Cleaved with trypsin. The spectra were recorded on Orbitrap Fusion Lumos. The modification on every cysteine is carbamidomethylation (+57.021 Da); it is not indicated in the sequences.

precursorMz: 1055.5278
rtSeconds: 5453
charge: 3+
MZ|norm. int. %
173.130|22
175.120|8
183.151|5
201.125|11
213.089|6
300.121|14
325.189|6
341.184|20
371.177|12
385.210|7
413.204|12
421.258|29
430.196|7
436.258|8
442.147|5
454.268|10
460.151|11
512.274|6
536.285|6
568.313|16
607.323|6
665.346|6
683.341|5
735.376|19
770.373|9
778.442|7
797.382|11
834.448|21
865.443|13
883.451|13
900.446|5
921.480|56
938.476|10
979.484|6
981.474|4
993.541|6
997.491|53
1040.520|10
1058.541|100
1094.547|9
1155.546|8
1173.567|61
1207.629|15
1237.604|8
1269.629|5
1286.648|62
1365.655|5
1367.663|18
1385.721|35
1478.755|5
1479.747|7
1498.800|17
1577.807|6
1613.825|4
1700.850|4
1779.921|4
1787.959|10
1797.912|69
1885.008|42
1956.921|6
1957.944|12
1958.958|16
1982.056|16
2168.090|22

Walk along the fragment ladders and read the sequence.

A precursor at m/z 1055.5278 with charge 3+ means a neutral mass of 3163.562 Da.

Series: y; read from: C-terminus; start: water plus a proton (19.018):
y1 175.120: +156.102 = R
y3 421.258: +246.138 = possibly F + V
y4 536.285: +115.027 = D
y5 607.323: +71.038 = A
y6 735.376: +128.053 = Q
y7 834.448: +99.072 = V
y8 921.480: +87.032 = S
y9 1058.541: +137.061 = H
y10 1173.567: +115.026 = D
y11 1286.648: +113.081 = L/I
y12 1385.721: +99.073 = V
y13 1498.800: +113.079 = L/I
y14 1613.825: +115.025 = D
y15 1700.850: +87.025 = S
y16 1797.912: +97.062 = P
y17 1957.944: +160.032 = C(+57.02)
y19 2168.090: +210.146 = possibly L/I + P
Final y -> MH+: 996.48 = residues not identified by this step

In the b series, reading runs from the N-terminus and begins at a proton (1.007):
b2 201.125: +200.118 = possibly L/I + S, or T + V
b(n) 430.196: +229.071 = possibly D + N
b(n) 770.373: +340.177 = residues not identified by this step
b(n) 883.451: +113.078 = L/I
b(n) 997.491: +114.040 = N
b(n) 1094.547: +97.056 = P
b(n) 1207.629: +113.082 = L/I
b(n) 1367.663: +160.034 = C(+57.02)

So far the sequence reads {200.118}{229.071}{340.177}LNPLCPSDLVLDHSVQAD{246.138}R, with masses in place of the unread parts. Mass does not tell L from I, so L stands for either.

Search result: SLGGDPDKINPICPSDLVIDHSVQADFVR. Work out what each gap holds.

200.118: SL, 200.116 by calculation
229.071: GGD, 229.070 by calculation
340.177: PDK, 340.175 by calculation
246.138: FV, 246.137 by calculation
Peptide mass: 3163.561 Da (calculated).

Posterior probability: 99%
Ions assigned: 1058.541 is y9+, 1797.912 is y16+, 1286.648 is y11+, 1173.567 is y10+, 921.480 is y8+, 997.491 is b10+, 1385.721 is y12+, 421.258 is y3+, 2168.090 is y19+, 173.130 is a2+, 834.448 is y7+, 341.184 is internal PDK, 735.376 is y6+, 1367.663 is b13+, 1498.800 is y13+, 1958.958 is y17+ isotope, 568.313 is internal PDKIN, 1207.629 is b12+, 300.121 is internal PSD, 883.451 is b9+, 865.443 is b9-H2O+, 413.204 is internal PSDL, 371.177 is internal PIC, 1957.944 is y17+, 460.151 is internal CPSD, 201.125 is b2+, 454.268 is internal PDKI, 1040.520 is y9-H2O+, 1094.547 is b11+, 770.373 is b8+, 175.120 is y1+, 1155.546 is y10-H2O+, 430.196 is b5+, 979.484 is y17++, 512.274 is internal PSDLV, 325.189 is internal INP, 607.323 is y5+, 213.089 is internal DP, 536.285 is y4+, 1269.629 is y11-NH3+, 1613.825 is y14+, 1779.921 is y16-H2O+, 1700.850 is y15+